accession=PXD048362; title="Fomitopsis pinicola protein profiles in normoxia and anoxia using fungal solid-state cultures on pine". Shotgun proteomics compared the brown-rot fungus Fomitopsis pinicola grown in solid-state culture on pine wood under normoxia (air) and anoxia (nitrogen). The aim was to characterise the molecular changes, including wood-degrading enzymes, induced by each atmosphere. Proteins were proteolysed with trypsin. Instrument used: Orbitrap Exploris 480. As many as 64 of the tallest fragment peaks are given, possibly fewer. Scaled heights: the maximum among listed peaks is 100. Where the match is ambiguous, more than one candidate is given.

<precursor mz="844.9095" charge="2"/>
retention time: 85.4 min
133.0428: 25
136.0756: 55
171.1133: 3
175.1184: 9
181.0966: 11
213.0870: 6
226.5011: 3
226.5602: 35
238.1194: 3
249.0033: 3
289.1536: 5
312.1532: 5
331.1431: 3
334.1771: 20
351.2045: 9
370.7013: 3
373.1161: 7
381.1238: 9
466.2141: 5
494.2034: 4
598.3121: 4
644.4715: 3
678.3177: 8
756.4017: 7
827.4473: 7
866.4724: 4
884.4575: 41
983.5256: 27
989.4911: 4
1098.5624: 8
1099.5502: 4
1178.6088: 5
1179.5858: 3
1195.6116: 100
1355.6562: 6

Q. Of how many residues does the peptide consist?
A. The peptide is 15 residues long.

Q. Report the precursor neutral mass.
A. 1687.804 Da, calculated as (m/z − 1.00728) × 2.

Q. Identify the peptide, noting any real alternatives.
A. IGYC[Carbamidomethyl]PDVGASFFLSR - 0.99

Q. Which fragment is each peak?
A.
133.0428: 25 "imm. C(cam)"
136.0756: 55 "imm. Y"
171.1133: 3 "b2"
175.1184: 9 "y1"
181.0966: 11 "unknown"
213.0870: 6 "internal PD"
226.5011: 3 "unknown"
226.5602: 35 "unknown"
238.1194: 3 "unknown"
249.0033: 3 "unknown"
289.1536: 5 "unknown"
312.1532: 5 "internal PDV"
331.1431: 3 "unknown"
334.1771: 20 "b3"
351.2045: 9 "unknown"
370.7013: 3 "unknown"
373.1161: 7 "internal C[Carbamidomethyl]PD"
381.1238: 9 "internal GYC[Carbamidomethyl]"
466.2141: 5 "a4"
494.2034: 4 "b4"
598.3121: 4 "y11++"
644.4715: 3 "unknown"
678.3177: 8 "y12++"
756.4017: 7 "y6"
827.4473: 7 "y7"
866.4724: 4 "unknown"
884.4575: 41 "y8"
983.5256: 27 "y9"
989.4911: 4 "unknown"
1098.5624: 8 "y10"
1099.5502: 4 "unknown"
1178.6088: 5 "unknown"
1179.5858: 3 "unknown"
1195.6116: 100 "y11"
1355.6562: 6 "y12"